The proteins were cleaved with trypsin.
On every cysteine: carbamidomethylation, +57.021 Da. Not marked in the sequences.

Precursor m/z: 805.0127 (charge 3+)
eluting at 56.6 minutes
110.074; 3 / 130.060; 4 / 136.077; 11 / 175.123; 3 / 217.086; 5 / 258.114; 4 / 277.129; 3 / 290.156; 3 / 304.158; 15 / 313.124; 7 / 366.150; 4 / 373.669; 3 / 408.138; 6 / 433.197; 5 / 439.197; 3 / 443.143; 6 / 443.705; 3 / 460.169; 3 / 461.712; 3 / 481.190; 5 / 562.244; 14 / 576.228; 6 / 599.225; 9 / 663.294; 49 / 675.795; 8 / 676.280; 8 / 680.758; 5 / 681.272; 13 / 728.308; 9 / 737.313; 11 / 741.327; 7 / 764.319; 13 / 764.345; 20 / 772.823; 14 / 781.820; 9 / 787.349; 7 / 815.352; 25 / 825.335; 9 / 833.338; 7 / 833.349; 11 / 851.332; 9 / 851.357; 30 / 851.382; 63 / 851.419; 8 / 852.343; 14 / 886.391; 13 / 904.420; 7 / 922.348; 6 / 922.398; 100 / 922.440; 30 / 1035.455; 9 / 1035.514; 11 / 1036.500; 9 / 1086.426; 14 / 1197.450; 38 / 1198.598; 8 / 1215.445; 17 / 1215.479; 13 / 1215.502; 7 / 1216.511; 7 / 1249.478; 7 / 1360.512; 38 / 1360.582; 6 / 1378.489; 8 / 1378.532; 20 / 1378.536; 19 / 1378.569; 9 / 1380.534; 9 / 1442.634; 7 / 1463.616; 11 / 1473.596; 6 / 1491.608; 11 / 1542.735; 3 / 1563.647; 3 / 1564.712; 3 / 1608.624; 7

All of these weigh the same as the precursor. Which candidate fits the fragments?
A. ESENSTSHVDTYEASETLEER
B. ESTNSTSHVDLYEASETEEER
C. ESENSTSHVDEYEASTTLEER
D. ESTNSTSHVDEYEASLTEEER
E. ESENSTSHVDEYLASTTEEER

Option E. The matched b and y ions number 6 for A, 6 for B, 10 for C, 5 for D and 18 for E.

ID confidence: 99%
Peak identities: immonium Y 136.08; b2 217.09; y2 304.16; y6-H2O^2+ 373.67; internal-DEY 408.14; y3 433.20; b4-NH3 443.14; b4 460.17; y8^2+ 461.71; y4 562.24; b11-H2O^2+ 599.23; y5 663.29; b12-H2O^2+ 680.76; b12-NH3^2+ 681.27; b13-H2O^2+ 737.31; y6 764.35; b14-H2O^2+ 772.82; b14^2+ 781.82; b15^2+ 825.34; y7-H2O 833.35; y7 851.38; y8 922.40; y9 1035.51; b10 1086.43; b11-H2O 1197.45; b11 1215.48; b12-H2O 1360.51; b12 1378.54; y12 1442.63; b13-H2O 1473.60; b13 1491.61